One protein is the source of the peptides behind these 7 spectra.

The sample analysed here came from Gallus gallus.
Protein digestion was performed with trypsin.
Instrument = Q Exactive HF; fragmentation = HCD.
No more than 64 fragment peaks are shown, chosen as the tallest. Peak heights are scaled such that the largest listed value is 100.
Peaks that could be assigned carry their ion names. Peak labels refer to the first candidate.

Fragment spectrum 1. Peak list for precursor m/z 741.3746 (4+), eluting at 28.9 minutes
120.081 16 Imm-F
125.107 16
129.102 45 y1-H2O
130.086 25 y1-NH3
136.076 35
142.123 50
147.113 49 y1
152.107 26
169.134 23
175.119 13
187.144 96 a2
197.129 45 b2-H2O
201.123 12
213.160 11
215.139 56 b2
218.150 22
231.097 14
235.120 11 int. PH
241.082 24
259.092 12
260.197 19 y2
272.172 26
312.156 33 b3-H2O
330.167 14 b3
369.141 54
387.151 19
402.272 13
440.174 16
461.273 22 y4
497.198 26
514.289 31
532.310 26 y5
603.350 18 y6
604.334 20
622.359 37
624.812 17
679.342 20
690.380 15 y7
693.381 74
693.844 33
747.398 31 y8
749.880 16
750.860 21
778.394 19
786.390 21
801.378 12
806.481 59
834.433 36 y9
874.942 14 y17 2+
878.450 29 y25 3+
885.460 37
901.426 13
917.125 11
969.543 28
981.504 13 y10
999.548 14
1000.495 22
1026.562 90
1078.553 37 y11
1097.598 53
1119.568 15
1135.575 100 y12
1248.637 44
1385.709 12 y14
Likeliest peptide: LTDPAANRFEVPHEHIGPFSGSAASNLK - high, 99%

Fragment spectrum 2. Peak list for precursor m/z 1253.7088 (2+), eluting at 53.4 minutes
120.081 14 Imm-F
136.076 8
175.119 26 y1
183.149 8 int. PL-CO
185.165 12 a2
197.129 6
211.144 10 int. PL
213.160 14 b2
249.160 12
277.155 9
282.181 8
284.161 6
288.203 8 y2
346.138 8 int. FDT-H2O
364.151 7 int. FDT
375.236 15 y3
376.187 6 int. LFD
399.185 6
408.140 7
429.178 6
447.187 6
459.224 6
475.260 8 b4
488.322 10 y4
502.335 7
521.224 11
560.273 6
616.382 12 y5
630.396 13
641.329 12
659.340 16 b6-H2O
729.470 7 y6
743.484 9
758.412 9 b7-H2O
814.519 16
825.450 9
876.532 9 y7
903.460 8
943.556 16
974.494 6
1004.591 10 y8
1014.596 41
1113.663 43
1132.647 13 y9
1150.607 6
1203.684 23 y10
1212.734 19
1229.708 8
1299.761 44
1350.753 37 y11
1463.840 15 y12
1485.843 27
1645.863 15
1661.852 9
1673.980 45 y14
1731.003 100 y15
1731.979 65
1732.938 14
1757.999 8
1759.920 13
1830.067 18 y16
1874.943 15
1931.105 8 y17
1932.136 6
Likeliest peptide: VLFDTTVGPLLFAQQFLQLSIR - high, 99%

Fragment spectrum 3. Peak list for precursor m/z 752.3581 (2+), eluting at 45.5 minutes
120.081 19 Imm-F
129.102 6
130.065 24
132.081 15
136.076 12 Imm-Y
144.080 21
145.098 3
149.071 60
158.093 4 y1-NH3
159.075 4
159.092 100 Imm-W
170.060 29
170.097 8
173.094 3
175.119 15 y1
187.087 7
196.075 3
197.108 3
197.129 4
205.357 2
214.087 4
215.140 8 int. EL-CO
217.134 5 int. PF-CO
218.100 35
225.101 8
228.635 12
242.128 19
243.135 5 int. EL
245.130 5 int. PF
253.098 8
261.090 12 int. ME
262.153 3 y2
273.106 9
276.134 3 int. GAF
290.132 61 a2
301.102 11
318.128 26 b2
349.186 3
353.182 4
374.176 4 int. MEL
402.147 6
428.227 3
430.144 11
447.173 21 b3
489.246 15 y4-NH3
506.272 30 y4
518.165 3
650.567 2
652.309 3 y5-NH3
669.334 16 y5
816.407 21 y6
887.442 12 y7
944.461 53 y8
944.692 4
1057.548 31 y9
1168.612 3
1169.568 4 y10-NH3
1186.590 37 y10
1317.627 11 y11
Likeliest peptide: WMELGAFYPFSR - high, 99%

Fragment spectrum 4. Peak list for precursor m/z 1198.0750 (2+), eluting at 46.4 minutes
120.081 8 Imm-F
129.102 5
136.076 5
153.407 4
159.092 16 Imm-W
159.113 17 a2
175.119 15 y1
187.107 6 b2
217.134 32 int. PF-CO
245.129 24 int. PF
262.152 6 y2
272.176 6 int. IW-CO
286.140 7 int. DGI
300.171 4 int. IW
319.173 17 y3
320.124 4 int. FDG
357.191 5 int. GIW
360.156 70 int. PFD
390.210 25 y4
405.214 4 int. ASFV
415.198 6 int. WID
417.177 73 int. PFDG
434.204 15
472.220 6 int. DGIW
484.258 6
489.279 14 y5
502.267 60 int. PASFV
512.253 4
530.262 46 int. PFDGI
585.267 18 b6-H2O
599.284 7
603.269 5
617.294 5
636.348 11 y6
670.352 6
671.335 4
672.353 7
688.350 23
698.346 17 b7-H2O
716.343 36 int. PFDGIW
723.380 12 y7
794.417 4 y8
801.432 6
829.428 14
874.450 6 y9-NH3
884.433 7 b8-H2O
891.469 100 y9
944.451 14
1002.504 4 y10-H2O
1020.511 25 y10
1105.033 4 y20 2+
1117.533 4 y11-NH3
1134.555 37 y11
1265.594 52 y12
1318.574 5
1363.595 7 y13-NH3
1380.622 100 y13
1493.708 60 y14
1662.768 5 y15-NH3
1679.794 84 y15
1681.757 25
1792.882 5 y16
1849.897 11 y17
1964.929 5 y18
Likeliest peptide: SVPFDGIWIDMNEPASFVAGSR - high, 99%

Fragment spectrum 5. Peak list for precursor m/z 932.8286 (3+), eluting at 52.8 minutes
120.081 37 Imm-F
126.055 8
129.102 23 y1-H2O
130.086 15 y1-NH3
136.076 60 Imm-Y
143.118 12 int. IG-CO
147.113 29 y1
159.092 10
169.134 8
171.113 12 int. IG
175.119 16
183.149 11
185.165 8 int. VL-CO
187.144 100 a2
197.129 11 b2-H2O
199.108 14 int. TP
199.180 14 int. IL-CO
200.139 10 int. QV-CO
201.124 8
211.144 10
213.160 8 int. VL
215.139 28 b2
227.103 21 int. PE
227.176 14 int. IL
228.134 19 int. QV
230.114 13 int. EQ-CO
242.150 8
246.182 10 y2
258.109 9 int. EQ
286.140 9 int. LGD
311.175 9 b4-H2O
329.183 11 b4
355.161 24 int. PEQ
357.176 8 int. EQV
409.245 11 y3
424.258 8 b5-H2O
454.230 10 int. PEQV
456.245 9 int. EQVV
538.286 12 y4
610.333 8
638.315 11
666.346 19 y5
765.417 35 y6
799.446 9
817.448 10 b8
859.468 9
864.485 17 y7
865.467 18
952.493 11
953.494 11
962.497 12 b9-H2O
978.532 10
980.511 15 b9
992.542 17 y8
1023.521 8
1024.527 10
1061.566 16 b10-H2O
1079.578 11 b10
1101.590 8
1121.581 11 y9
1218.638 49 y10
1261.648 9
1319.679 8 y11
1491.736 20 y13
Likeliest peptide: TIGGILDFYVLLGDTPEQVVQEYVK - high, 99%

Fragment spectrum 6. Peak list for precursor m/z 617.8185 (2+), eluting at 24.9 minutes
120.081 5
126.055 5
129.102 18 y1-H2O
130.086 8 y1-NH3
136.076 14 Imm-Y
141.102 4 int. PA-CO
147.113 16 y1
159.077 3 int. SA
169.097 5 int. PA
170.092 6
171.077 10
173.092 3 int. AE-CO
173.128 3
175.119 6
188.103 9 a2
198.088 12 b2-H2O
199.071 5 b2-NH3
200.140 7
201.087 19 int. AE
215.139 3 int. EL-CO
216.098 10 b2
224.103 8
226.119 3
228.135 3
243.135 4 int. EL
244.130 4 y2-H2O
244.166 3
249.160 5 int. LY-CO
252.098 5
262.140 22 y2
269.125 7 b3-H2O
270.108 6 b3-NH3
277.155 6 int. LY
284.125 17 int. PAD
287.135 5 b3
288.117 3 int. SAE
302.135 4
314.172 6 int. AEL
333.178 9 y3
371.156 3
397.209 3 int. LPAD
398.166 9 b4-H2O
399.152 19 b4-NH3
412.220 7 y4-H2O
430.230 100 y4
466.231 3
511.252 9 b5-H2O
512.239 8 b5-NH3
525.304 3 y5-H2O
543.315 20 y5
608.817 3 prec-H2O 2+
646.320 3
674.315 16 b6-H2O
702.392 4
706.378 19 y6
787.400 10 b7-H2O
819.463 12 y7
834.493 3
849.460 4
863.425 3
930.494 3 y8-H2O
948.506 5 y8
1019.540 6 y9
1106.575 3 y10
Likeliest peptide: QSAELYLPADK - high, 99%

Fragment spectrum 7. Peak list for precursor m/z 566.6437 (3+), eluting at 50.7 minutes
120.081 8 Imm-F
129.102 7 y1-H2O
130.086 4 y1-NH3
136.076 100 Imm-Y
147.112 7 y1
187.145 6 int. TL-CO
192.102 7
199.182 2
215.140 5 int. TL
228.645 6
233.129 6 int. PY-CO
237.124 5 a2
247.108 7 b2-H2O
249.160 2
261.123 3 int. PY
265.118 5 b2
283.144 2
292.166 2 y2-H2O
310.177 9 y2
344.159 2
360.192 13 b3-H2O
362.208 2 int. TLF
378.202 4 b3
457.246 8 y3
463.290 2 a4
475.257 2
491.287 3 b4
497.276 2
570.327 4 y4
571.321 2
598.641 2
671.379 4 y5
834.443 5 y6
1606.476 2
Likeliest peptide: YTLLPYLYTLFYK - high, 99%

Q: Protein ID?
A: Maltase-glucoamylase (MGAM, A0A8V0XE23).